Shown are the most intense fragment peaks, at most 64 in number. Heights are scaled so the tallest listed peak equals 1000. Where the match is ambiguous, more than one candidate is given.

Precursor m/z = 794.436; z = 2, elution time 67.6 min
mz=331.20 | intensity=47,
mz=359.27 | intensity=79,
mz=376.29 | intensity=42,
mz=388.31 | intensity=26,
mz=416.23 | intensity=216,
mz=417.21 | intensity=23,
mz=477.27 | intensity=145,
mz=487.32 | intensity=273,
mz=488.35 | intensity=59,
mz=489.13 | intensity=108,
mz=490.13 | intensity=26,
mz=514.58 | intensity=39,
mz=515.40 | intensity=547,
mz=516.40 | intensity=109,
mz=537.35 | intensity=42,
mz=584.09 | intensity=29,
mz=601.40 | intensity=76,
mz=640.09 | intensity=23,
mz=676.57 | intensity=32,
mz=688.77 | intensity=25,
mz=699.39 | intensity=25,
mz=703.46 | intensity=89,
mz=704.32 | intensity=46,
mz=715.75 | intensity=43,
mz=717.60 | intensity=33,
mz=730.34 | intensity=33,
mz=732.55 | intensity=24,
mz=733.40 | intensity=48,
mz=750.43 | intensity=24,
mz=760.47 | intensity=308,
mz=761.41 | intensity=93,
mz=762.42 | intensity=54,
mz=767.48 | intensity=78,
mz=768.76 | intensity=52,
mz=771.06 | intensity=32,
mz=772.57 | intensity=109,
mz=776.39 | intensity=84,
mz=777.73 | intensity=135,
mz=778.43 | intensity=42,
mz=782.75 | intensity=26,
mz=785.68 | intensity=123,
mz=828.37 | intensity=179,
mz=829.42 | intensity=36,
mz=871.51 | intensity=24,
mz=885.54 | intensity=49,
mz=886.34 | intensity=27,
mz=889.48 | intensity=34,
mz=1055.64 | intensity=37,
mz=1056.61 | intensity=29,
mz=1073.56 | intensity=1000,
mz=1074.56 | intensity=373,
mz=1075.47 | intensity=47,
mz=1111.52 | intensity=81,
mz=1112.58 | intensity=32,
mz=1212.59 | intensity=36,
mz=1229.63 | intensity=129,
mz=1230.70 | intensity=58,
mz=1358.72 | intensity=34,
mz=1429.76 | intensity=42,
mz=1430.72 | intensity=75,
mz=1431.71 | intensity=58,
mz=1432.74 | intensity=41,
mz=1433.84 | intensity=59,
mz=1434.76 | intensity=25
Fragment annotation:
y1	376.29
y2	477.27
y4	703.46
y5	760.47
y6	889.48
y7^2+	489.13
y8	1073.56
y8^2+	537.35
y10	1229.63
b2	416.23
b3	515.40
b5	699.39
b6	828.37
b7	885.54
b9	1111.52
y6-H2O	871.51
y8-H2O	1055.64
a1	331.20
a2	388.31
a3	487.32
precursor-H2O^2+	785.68
b2 isotope	417.21
b3 isotope	516.40
y4 isotope	704.32
y5 isotope	761.41
b6 isotope	829.42
y8 isotope	1074.56
b9 isotope	1112.58
y10 isotope	1230.70
First choice: [+229.1629]-EGVPSEGPETK[+229.1629] (0.99)
Modifications: a TMT 6/10/11-plex tag on the N-terminus and a TMT 6/10/11-plex tag on K11
Monoisotopic mass: 1586.8557 Da
Explained intensity: 72%
Bond coverage: 9 of 10
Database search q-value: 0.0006
Measured neutral mass: 1586.857 Da
Order not fixed by the main ion series: P8-E9

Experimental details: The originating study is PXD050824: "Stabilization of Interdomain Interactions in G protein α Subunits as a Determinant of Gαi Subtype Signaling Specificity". The sample was prepared from Homo sapiens. Proteolysis was carried out with trypsin. Note that the data were acquired on Orbitrap Fusion with CID fragmentation. Expect fragment mass errors of up to 0.5 m/z.